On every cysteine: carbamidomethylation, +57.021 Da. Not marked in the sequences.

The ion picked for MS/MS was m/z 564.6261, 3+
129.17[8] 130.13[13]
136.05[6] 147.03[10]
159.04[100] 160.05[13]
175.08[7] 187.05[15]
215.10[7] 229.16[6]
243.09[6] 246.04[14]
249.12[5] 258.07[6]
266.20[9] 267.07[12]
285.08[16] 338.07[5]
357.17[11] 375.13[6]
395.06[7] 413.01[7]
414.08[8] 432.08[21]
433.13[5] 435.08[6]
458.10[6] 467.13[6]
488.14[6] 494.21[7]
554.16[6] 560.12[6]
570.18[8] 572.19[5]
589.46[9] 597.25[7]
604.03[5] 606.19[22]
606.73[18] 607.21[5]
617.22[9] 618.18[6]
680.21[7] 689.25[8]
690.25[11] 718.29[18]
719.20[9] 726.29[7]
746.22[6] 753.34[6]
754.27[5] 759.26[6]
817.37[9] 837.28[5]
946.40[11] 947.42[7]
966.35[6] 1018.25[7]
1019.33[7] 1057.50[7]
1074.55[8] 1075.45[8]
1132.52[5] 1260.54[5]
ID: SVFFHQEVTELEVK 99%
Molecular formula: C78H118N18O24; Theoretical neutral mass: 1690.8566 Da; Mass error: -0.1 ppm; Share of listed intensity explained: 43%; Protein match: Cryptochrome DASH (Tery_4538, Q10W56); Species: Trichodesmium erythraeum; Precursor neutral mass: 1690.856 Da; Order taken from the database: S1-V2, E10-L11
Assigned peaks: 147.03: y1, 159.04: a2, 187.05: b2, 229.16: y2-NH3, 246.04: y2, 357.17: y3-H2O, 375.13: y3, 597.25: y10-H2O++, 606.19: y10++, 617.22: y5, 718.29: y6, 719.20: y6 M+1, 746.22: b6, 753.34: y12++, 817.37: y7, 946.40: y8, 947.42: y8 M+1, 1074.55: y9

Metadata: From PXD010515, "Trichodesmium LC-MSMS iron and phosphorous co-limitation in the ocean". Source organism: Trichodesmium erythraeum IMS101. Experimental condition: strain: IMS101. Proteolysis was carried out with trypsin. Spectra from Orbitrap Fusion. Fragment m/z values are accurate only to about 0.5.